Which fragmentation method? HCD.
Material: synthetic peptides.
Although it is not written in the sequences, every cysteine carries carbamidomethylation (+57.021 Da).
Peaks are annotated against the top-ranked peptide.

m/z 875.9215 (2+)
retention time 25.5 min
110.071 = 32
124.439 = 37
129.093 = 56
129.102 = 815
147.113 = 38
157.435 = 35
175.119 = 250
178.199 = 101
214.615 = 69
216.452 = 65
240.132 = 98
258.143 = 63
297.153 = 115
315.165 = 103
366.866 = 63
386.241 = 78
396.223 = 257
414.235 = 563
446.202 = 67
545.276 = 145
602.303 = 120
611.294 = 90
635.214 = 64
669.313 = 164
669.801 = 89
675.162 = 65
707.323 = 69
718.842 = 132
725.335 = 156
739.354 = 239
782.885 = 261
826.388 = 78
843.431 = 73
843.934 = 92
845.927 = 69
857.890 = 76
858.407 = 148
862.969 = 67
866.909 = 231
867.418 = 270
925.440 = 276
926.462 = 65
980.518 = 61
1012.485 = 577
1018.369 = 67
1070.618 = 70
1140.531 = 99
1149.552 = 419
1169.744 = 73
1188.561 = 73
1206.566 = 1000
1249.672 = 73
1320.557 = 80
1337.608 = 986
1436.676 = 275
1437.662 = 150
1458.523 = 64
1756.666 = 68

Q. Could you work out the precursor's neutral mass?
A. It is 1749.828 Da, since (m/z − 1.00728) × 2 gives that value.

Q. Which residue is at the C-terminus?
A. R, arginine.

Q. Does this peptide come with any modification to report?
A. The answer is no.

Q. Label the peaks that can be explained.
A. 110.071 Imm-H; 175.119 y1; 240.132 int EK-H2O; 258.143 int EK; 297.153 b3-H2O; 315.165 b3; 386.241 a4; 396.223 b4-H2O; 414.235 b4; 545.276 b5; 602.303 b6; 611.294 y4; 669.313 y11 2+; 718.842 y12 2+; 725.335 y5; 739.354 b7; 782.885 y13 2+; 826.388 b8; 866.909 prec-H2O 2+; 867.418 prec-NH3 2+; 1012.485 y8; 1140.531 b11; 1149.552 y9; 1188.561 y10-H2O; 1206.566 y10; 1337.608 y11; 1436.676 y12

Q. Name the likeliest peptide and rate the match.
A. GEKVMGHSSLNCYIR
Est. probability: 99%